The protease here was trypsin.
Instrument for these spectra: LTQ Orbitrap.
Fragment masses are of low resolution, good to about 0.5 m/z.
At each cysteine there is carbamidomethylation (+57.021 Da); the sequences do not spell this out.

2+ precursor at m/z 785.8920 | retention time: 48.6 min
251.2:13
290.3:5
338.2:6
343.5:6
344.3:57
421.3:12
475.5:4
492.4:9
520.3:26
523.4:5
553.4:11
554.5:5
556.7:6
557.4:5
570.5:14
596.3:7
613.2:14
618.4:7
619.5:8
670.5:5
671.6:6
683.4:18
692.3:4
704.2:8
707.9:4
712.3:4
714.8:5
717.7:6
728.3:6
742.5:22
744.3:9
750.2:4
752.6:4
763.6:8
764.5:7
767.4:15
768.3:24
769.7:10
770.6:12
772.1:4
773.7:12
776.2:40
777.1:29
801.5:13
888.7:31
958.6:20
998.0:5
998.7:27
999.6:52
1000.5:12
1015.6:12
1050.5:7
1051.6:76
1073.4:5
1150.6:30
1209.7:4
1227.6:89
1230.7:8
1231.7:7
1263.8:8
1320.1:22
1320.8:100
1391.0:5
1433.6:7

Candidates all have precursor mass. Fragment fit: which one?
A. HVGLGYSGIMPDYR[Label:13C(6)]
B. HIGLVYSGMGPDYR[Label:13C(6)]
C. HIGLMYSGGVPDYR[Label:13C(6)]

The answer is B. Series b and y, matched ions: 9 for A, 21 for B and 14 for C.

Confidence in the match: almost certain
Fragment matches: 251.2 is b2; 290.3 is b3-H2O; 344.3 is y2; 421.3 is b4; 492.4 is a5; 520.3 is b5; 596.3 is y5-NH3; 613.2 is y5; 683.4 is b6; 717.7 is y13²⁺; 742.5 is a7; 744.3 is y6; 752.6 is b7-H2O; 770.6 is b7; 801.5 is y7; 888.7 is y8; 958.6 is b9; 1015.6 is b10; 1051.6 is y9; 1150.6 is y10; 1209.7 is b12-H2O; 1227.6 is b12; 1263.8 is y11; 1320.8 is y12